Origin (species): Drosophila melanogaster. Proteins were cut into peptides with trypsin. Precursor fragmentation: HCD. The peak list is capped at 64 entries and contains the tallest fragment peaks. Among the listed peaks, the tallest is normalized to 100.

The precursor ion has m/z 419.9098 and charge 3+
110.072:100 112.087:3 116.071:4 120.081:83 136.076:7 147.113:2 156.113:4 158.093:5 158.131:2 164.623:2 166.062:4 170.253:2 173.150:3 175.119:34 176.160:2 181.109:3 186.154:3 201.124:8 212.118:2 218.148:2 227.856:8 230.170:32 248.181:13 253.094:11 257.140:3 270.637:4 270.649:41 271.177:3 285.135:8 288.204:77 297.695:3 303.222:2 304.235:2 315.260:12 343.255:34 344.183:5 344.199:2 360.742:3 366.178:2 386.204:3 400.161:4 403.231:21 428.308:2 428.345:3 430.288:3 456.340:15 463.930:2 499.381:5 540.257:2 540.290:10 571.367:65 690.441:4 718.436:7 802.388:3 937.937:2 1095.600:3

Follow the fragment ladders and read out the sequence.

For the precursor at m/z 419.9098 in charge state 3+, the neutral mass is 1256.708 Da.

From a start of water plus a proton (19.018), the y ions read from the C-terminal end:
y1 175.119: +156.101 = R
y2 288.204: +113.085 = L/I
y3 403.231: +115.027 = a gap consistent with D
y4 540.290: +137.059 = H
y6 802.388: +262.098 = a gap that could be D + F, or M + M
From the last y ion up to MH+: 455.33 = a gap consistent with L/I + L/I, after taking off the terminal +229.16

b series, read from the N-terminus, beginning at a proton (1.007):
b1 343.255: +342.248 = L/I with the terminal +229.16
b2 456.340: +113.085 = L/I
b3 571.367: +115.027 = D
b4 718.436: +147.069 = F

Combined: (+229.16)-LLDFH<gap 115.027>LR. These steps give only the mass of each gap. Each L may be isoleucine.

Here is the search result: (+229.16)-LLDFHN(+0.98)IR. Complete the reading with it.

115.027: N(+0.98), 115.027 by calculation
Peptide mass: 1256.708 Da (calculated).

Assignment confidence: confident, 99%
Fragment annotation:
m/z 110.072: Imm-H
m/z 120.081: Imm-F
m/z 288.204: y(2)
m/z 571.367: b(3)
m/z 270.649: y(4)²⁺
m/z 343.255: b(1)
m/z 175.119: y(1)
m/z 230.170: tag ion
m/z 403.231: y(3)
m/z 456.340: b(2)
m/z 315.260: a(1)
m/z 253.094: int HN(+0.98)
m/z 540.290: y(4)
m/z 285.135: int FH
m/z 718.436: b(4)
m/z 158.093: y(1)-NH3
m/z 344.183: y(5)²⁺
m/z 690.441: a(4)
m/z 400.161: int DFH
m/z 112.087: Imm-R-NH3
m/z 386.204: y(3)-NH3
m/z 271.177: y(2)-NH3
m/z 428.345: a(2)
m/z 802.388: y(6)
m/z 257.140: int FH-CO
m/z 366.178: int HN(+0.98)I